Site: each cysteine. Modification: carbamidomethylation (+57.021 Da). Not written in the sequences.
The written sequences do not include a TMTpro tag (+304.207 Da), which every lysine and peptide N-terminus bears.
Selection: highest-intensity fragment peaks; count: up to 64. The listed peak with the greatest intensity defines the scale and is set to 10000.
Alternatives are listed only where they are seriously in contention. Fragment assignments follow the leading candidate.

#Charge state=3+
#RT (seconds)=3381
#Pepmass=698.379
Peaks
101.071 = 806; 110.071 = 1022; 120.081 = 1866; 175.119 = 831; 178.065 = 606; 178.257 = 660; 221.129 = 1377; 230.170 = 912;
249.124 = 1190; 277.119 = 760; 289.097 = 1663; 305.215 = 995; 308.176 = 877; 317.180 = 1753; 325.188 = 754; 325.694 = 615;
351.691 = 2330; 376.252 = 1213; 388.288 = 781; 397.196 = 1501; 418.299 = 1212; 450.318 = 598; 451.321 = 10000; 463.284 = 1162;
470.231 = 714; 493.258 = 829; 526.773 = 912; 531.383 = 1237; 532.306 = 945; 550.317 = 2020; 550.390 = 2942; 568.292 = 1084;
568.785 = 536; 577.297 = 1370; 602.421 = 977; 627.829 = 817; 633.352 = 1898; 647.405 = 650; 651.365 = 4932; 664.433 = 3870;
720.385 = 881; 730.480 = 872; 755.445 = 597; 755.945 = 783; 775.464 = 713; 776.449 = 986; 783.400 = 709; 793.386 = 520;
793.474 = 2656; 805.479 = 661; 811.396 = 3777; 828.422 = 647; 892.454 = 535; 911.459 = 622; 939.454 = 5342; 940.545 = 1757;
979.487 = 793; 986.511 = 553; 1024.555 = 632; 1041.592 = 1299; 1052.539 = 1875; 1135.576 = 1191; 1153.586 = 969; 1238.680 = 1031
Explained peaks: 451.321 -> y1, 939.454 -> b6, 651.365 -> b4, 664.433 -> y3, 811.396 -> b5, 550.390 -> y2, 793.474 -> y4, 550.317 -> b3, 633.352 -> b4-H2O, 1052.539 -> b7, 120.081 -> imm F, 940.545 -> y5, 289.097 -> int CQ, 221.129 -> int TF-CO, 1041.592 -> y6, 376.252 -> b1, 1135.576 -> b8-H2O, 249.124 -> int TF, 463.284 -> b2, 305.215 -> tag ion, 776.449 -> y4-NH3, 1153.586 -> b8, 532.306 -> b3-H2O, 101.071 -> imm Q, 277.119 -> int FE, 775.464 -> y4-H2O, 783.400 -> a5, 647.405 -> y3-NH3, 911.459 -> a6, 793.386 -> b5-H2O
Potential peptides:
* ASSTCQLTFENVK: high, 99%
Formula: C78[13C]14H151N19[15N]4O29S | Monoisotopic mass: 2092.1120 Da | Protein: Short/branched chain specific acyl-CoA dehydrogenase, mitochondrial (Acadsb, Q9DBL1) | Location: 257-269 | Taxon: Mus musculus

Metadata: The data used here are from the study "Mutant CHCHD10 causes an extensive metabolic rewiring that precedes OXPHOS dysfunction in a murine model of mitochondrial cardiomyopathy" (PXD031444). The sample derives from Mus musculus. Experimental condition: material: heart. Proteolytic enzyme: trypsin. Instrument used: Orbitrap Fusion Lumos. Fragmentation used: HCD.